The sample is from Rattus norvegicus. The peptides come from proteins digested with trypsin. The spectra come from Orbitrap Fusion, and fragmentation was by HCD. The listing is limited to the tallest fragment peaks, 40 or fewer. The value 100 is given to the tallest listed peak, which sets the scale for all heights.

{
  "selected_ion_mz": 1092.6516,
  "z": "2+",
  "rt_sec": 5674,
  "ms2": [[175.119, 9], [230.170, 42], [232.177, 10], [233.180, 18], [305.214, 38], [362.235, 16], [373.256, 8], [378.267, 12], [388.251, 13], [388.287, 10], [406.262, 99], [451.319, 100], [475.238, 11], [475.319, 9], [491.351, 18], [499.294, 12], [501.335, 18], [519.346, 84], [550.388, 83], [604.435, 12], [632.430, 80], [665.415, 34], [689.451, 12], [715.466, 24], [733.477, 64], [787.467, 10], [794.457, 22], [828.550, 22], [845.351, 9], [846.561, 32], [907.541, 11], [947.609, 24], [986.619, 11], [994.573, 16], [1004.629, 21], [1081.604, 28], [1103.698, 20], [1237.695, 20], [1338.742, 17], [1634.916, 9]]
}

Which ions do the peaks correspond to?
451.319 = y1, 550.388 = y2, 665.415 = y3, 794.457 = y4, 907.541 = y5, 994.573 = y6, 1081.604 = y7, 1237.695 = y9, 1338.742 = y10, 406.262 = b1, 519.346 = b2, 632.430 = b3, 733.477 = b4, 846.561 = b5, 947.609 = b6, 1004.629 = b7, 1103.698 = b8, 1634.916 = b13, 501.335 = b2-H2O, 715.466 = b4-H2O, 828.550 = b5-H2O, 986.619 = b7-H2O, 378.267 = a1, 491.351 = a2, 604.435 = a3, 305.214 = whole tag

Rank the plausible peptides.
(+304.21)-TILTLTGVSSLEDVK(+304.21)
Confidence: firm, 99%

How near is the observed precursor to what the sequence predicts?
The mass error is -1.1 ppm, as the calculated m/z is 1092.6528.

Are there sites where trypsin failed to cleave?
Zero missed sites.

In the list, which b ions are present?
b1, b2, b3, b4, b5, b6, b7, b8 and b13.

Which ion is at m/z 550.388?
At m/z 550.388 the ion is y2, which denotes the last 2 residues (VK), charge 1+.